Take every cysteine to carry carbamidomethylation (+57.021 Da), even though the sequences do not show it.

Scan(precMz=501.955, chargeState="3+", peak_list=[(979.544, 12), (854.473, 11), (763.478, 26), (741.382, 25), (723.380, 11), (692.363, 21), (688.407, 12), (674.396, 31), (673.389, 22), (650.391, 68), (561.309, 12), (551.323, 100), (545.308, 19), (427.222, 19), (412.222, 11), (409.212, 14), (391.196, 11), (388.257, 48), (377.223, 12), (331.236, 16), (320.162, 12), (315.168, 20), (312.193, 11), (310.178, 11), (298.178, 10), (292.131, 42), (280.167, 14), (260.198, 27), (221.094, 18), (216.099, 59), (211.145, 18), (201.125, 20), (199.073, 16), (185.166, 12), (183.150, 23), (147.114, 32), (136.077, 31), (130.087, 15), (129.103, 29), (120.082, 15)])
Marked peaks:
147.114 → y1
260.198 → y2
331.236 → y3
388.257 → y4
551.323 → y5
650.391 → y6
763.478 → y7
979.544 → y9
216.099 → b2
315.168 → b3
412.222 → b4
741.382 → b7
854.473 → b8
129.103 → y1-H2O
130.087 → y1-NH3
199.073 → b2-NH3
183.150 → internal-PL-CO
201.125 → internal-LS
211.145 → internal-PL
221.094 → internal-YG
280.167 → internal-PLS-H2O
292.131 → internal-YGA
298.178 → internal-PLS
320.162 → internal-VYG
427.222 → internal-PLSE
136.077 → imm. Y
Match: TNVPLSELVYGALK (near certain, 99%)
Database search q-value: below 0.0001; Observed mass: 1502.843 Da

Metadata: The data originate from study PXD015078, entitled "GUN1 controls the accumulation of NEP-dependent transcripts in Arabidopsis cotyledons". The sample was sourced from Arabidopsis thaliana. The protease used was trypsin. Acquisition instrument: Q Exactive.